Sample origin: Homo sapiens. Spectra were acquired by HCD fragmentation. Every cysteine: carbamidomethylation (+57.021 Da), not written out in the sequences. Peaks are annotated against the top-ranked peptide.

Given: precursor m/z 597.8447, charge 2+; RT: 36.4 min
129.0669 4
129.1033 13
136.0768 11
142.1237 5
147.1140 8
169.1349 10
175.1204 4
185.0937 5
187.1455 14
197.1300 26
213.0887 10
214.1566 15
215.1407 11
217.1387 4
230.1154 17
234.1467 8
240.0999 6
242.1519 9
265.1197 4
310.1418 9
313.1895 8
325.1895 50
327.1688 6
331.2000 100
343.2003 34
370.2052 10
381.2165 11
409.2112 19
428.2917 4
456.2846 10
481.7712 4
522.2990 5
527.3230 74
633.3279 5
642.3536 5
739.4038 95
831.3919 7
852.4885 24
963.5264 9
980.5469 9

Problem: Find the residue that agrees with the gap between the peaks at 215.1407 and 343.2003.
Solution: Gap of 128.0596 observed, consistent with residue mass 128.0586 for glutamine (Q).

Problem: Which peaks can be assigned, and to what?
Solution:
m/z 129.1033: y1-H2O
m/z 147.1140: y1
m/z 185.0937: int. PS
m/z 187.1455: a2
m/z 197.1300: b2-H2O
m/z 213.0887: int. PD
m/z 214.1566: int. QL-CO
m/z 215.1407: b2
m/z 230.1154: int. TQ
m/z 234.1467: y2
m/z 242.1519: int. QL
m/z 310.1418: int. PDP
m/z 313.1895: y3-H2O
m/z 325.1895: b3-H2O
m/z 331.2000: y3
m/z 343.2003: b3
m/z 370.2052: y7²⁺
m/z 381.2165: int. PVPS
m/z 409.2112: int. PDPV
m/z 428.2917: a4
m/z 456.2846: b4
m/z 481.7712: y9-H2O²⁺
m/z 527.3230: y5
m/z 642.3536: y6
m/z 739.4038: y7
m/z 852.4885: y8
m/z 963.5264: y9-NH3
m/z 980.5469: y9

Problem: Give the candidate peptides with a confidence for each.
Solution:
1. LTQLPDPVPSK	0.99

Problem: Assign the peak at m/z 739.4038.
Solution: The annotation at m/z 739.4038 is y7, which stands for the last 7 residues (PDPVPSK), charge 1+.